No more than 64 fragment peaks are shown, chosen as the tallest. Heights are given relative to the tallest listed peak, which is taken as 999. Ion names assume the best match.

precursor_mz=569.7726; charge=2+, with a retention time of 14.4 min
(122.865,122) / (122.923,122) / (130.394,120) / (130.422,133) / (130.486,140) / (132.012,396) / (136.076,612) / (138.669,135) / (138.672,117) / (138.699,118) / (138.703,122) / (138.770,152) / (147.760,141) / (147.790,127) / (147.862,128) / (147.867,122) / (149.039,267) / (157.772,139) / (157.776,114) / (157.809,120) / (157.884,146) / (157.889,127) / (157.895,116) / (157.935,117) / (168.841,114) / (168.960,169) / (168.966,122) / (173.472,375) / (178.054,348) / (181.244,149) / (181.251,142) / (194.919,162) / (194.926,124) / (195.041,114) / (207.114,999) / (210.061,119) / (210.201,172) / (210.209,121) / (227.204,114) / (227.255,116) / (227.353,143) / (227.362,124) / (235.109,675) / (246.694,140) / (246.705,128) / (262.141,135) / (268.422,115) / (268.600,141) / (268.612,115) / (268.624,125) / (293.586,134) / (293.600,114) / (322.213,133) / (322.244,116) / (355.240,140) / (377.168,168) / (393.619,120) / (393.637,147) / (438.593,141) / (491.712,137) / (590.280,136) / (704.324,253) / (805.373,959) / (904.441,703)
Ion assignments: 262.14 is y2 | 377.17 is y3 | 590.28 is y5 | 704.32 is y6 | 805.37 is y7 | 904.44 is y8 | 235.11 is b2 | 207.11 is a2 | 136.08 is Imm-Y
Putative IDs: {"AYVTNNVDDK": "99%"}
Mods: none
Elemental formula: C48H75N13O19
Calculated monoisotopic mass: 1137.5302 Da
Specificity: one end was not made by the enzyme
Residues whose order the peaks leave open: A1-Y2, N6-V7, D9-K10

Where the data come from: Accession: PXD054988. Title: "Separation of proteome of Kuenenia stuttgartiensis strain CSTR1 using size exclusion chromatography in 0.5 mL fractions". Material from Candidatus Kuenenia stuttgartensis was analysed. French press lysis, SEC (Superdex 200, 100 mM ammonium bicarbonate), GAPDH internal standard, DTT/IAA, trypsin digestion, C18 desalting, nano-LC-MS/MS on Orbitrap Fusion, 60 min gradient. Digestion was done with trypsin. These are HCD spectra acquired on Orbitrap Fusion.